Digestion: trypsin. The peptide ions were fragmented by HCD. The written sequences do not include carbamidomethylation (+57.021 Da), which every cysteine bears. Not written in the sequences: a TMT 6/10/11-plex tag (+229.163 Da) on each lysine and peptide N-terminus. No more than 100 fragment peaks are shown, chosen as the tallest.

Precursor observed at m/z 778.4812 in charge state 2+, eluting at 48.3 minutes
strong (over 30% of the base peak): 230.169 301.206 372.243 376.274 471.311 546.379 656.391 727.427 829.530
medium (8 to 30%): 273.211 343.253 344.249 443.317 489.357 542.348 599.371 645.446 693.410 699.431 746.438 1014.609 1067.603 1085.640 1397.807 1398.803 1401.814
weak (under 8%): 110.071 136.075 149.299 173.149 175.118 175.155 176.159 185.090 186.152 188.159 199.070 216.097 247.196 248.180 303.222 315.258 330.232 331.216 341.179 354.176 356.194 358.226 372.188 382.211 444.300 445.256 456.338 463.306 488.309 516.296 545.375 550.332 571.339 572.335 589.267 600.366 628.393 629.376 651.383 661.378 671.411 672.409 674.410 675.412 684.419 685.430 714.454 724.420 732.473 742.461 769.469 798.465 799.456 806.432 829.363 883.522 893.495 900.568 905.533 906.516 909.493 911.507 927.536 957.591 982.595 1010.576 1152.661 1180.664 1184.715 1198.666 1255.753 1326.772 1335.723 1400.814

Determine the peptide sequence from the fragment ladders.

The precursor ion (m/z 778.4812, charge 2+) has a neutral mass of 1554.948 Da.

y-ion ladder, read starting at the C-terminus, from H2O plus a proton (19.018):
y1 376.274: +357.256 = K(+229.16)
y2 489.357: +113.083 = L/I
y3 546.379: +57.022 = G
y4 645.446: +99.067 = V
y5 732.473: +87.027 = S
y6 829.530: +97.057 = P
y7 900.568: +71.038 = A
y8 957.591: +57.023 = G
y9 1014.609: +57.018 = G
y10 1085.640: +71.031 = A
y11 1184.715: +99.075 = V
y12 1255.753: +71.038 = A
Intact peptide (MH+) less the final y ion: 300.20 = A with the terminal +229.16

The b series is read from the N-terminus and starts from a proton (1.007):
b1 301.206: +300.199 = A with the terminal +229.16
b2 372.243: +71.037 = A
b3 471.311: +99.068 = V
b4 542.348: +71.037 = A
b5 599.371: +57.023 = G
b6 656.391: +57.020 = G
b7 727.427: +71.036 = A
b9 911.507: +184.080 = a mass that would fit P + S
b10 1010.576: +99.069 = V
b11 1067.603: +57.027 = G
From the final b ion to the whole peptide (MH+ minus water): 470.34 = a mass that would fit K(+229.16) + L/I

matched_peptide = AAVAGGAPSVGIK; calculated_mass = 1554.950 Da. The mass differences alone cannot distinguish L from I.

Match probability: 0.99
Interpreted peaks:
mz,ion
185.09,internal-PS
230.17,whole tag
273.21,a1
301.21,b1
341.18,internal-PSVG
344.25,a2
372.24,b2
376.27,y1
443.32,a3
471.31,b3
489.36,y2
542.35,b4
546.38,y3
599.37,b5
628.39,a6
645.45,y4
656.39,b6
699.43,a7
727.43,b7
732.47,y5
769.47,precursor-H2O 2+
829.53,y6
893.50,b9-H2O
900.57,y7
911.51,b9
957.59,y8
1010.58,b10
1014.61,y9
1067.60,b11
1085.64,y10
1184.72,y11
1255.75,y12